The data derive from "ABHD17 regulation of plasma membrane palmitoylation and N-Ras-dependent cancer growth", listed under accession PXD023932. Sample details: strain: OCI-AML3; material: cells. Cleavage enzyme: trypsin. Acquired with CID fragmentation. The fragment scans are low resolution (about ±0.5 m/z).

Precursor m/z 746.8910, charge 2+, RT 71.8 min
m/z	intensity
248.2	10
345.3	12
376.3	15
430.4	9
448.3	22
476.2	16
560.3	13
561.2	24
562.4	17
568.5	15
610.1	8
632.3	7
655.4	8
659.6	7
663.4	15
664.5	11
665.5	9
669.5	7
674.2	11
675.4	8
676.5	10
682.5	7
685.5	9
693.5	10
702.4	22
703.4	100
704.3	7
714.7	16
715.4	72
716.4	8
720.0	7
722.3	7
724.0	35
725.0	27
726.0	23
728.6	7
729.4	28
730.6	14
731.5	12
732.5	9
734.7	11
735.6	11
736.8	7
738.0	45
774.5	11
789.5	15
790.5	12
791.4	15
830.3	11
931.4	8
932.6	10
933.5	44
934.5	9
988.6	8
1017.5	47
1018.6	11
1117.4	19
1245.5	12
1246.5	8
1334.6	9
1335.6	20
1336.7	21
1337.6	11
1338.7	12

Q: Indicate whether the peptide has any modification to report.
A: Yep: a TMT 6/10/11-plex tag on the N-terminus, formylation on S1 and a TMT 6/10/11-plex tag on K9.

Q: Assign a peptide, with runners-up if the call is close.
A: (tmt)-S(fo)MPEQTGEK(tmt)
Match confidence: probable

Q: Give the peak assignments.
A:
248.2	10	?
345.3	12	b1
376.3	15	y1
430.4	9	?
448.3	22	a2
476.2	16	b2
560.3	13	?
561.2	24	?
562.4	17	?
568.5	15	?
610.1	8	?
632.3	7	?
655.4	8	?
659.6	7	?
663.4	15	y4
664.5	11	?
665.5	9	?
669.5	7	?
674.2	11	?
675.4	8	?
676.5	10	?
682.5	7	?
685.5	9	?
693.5	10	?
702.4	22	b4
703.4	100	?
704.3	7	?
714.7	16	?
715.4	72	?
716.4	8	?
720.0	7	?
722.3	7	?
724.0	35	?
725.0	27	?
726.0	23	?
728.6	7	?
729.4	28	?
730.6	14	?
731.5	12	?
732.5	9	?
734.7	11	?
735.6	11	?
736.8	7	?
738.0	45	precursor-H2O 2+
774.5	11	?
789.5	15	?
790.5	12	?
791.4	15	y5
830.3	11	b5
931.4	8	b6
932.6	10	?
933.5	44	?
934.5	9	?
988.6	8	b7
1017.5	47	y7
1018.6	11	y7 isotope
1117.4	19	b8
1245.5	12	?
1246.5	8	?
1334.6	9	?
1335.6	20	?
1336.7	21	?
1337.6	11	?
1338.7	12	?

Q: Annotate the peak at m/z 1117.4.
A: The peak at m/z 1117.4 belongs to b8, i.e. the first 8 residues (SMPEQTGE), charge 1+.

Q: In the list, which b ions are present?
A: b1, b2, b4, b5, b6, b7 and b8.

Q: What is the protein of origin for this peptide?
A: Large ribosomal subunit protein eL30 (RPL30, P62888), residues 107 to 115.